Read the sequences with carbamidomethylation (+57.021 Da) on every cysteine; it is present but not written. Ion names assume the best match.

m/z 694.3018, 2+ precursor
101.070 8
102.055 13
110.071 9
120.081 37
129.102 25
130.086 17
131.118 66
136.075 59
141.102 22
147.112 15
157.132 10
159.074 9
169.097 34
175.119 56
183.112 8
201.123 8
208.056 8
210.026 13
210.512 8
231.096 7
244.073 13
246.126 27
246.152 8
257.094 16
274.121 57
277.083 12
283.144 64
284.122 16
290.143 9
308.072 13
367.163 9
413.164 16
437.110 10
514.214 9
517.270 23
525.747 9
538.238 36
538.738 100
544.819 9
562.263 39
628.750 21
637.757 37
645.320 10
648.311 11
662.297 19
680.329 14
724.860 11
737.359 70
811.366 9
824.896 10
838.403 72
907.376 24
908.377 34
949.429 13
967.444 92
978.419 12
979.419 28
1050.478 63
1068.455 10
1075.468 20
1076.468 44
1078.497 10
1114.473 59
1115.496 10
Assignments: 102.055 imm. E | 136.075 imm. Y | 175.119 y1 | 246.126 a2 | 274.121 b2 | 290.143 y2 | 517.270 y4 | 628.750 y10-H2O++ | 637.757 y10++ | 662.297 precursor-CH4SO++ | 680.329 y5 | 737.359 y6 | 838.403 y7 | 949.429 y8-H2O | 967.444 y8 | 1050.478 y9-CH4SO | 1114.473 y9
Rank 1: LCM(+15.99)ETGYNLDR
Conf.: confident, 99%
Molecular formula: C56H90N16O21S2; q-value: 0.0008; Order taken from the database: N8-L9

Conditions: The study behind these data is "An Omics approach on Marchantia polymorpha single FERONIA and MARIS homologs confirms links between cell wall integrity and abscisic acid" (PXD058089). This sample is of Marchantia polymorpha origin. Recorded for this sample: run type: fraction series; material: thallus with rhizoids; pooled conditions: Tak-1, Tak-2, Mpfer-1, Mpmri-1; extract: strong cation exchange fractionation; fraction: SCX fraction 5. The protease here was trypsin. Mass spectrometer Q Exactive Plus, fragmentation HCD.